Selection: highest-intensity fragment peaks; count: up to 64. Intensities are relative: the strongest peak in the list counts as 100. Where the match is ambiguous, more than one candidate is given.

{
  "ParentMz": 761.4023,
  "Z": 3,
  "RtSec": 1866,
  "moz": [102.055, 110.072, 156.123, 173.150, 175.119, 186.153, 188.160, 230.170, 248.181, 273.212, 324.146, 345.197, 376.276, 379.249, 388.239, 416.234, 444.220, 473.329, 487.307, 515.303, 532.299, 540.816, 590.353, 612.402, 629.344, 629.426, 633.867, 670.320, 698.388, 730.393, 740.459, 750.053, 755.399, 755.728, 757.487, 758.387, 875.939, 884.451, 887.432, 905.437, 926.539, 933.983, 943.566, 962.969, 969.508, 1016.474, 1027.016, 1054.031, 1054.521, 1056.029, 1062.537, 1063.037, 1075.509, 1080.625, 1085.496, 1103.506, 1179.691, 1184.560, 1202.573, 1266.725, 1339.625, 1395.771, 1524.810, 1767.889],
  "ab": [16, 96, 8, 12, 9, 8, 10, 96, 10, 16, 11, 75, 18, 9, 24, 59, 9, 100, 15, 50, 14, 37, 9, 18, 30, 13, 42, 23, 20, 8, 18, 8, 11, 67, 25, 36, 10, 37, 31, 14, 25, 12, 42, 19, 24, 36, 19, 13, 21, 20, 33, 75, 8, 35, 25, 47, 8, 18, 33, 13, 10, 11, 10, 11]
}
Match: (tmt)-DAVNEEESVHWQRPK(tmt)
Probability: 0.99
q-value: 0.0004; Observed mass: 2281.185 Da; Residues the ladder does not order: none
Peaks accounted for: {"102.055": "immonium E", "110.072": "immonium H", "230.170": "whole tag", "324.146": "internal-HW", "345.197": "b1", "376.276": "y1", "379.249": "y4²⁺", "388.239": "a2", "416.234": "b2", "473.329": "y2", "487.307": "a3", "515.303": "b3", "532.299": "y6-NH3²⁺", "540.816": "y6²⁺", "590.353": "y7²⁺", "612.402": "y3-NH3", "629.344": "b4", "629.426": "y3", "633.867": "y8²⁺", "670.320": "b10²⁺", "698.388": "y9²⁺", "730.393": "a5", "740.459": "y4-NH3", "755.399": "precursor-H2O³⁺", "755.728": "precursor-NH3³⁺", "757.487": "y4", "758.387": "b5", "875.939": "y12-NH3²⁺", "884.451": "y12²⁺", "887.432": "b6", "905.437": "b13²⁺", "926.539": "y5-NH3", "933.983": "y13²⁺", "943.566": "y5", "969.508": "y14²⁺", "1016.474": "b7", "1075.509": "a8", "1080.625": "y6", "1085.496": "b8-H2O", "1103.506": "b8", "1179.691": "y7", "1184.560": "b9-H2O", "1202.573": "b9", "1266.725": "y8", "1339.625": "b10", "1395.771": "y9", "1524.810": "y10", "1767.889": "y12"}

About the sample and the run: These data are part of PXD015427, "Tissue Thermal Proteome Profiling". The specimen is from Rattus norvegicus. Heated tissue or blood lysates processed with modified SP3, trypsin digestion, TMT10 labelling; shotgun LC-MS/MS on Q Exactive and Orbitrap Fusion Lumos. The protein sample was treated with trypsin for digestion. Fragment ions were generated by HCD.